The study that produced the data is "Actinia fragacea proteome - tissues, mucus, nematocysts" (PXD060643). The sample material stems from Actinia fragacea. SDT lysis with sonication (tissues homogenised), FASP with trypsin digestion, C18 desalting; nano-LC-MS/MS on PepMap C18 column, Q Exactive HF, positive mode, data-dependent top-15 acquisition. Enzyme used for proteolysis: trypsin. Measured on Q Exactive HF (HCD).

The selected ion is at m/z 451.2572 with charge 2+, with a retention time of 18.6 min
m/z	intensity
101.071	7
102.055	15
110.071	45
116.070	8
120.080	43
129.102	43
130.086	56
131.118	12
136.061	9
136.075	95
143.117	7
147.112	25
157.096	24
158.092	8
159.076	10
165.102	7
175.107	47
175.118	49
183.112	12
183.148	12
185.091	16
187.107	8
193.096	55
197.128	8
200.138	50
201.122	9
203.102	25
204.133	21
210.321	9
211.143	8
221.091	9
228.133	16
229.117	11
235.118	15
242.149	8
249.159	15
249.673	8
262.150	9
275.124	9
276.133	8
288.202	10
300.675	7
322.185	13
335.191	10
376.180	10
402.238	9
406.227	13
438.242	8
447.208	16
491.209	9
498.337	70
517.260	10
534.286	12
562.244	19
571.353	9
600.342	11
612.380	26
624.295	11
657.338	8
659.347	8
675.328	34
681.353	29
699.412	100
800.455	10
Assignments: 175.12 (y1 +R), 288.20 (y2 +I), 498.34 (y4 +PI), 249.67 (y4^2+), 612.38 (y5 +N), 699.41 (y6 +S), 800.46 (y7 +T), 203.10 (b2 +TT), 158.09 (y1-NH3), 185.09 (b2-H2O), 175.11 (a2)
Hits:
#1 TTSNPIIR, probability 99%
Modified residues: none
Precursor mass error: -3.4 ppm
Matched intensity: 28%
Cleavages seen: 6 of 7
Protein: Protocadherin-like protein (LOC116305706, A0A6P8J133)
Precursor neutral mass: 900.500 Da
Residues whose order the peaks leave open: P5-I6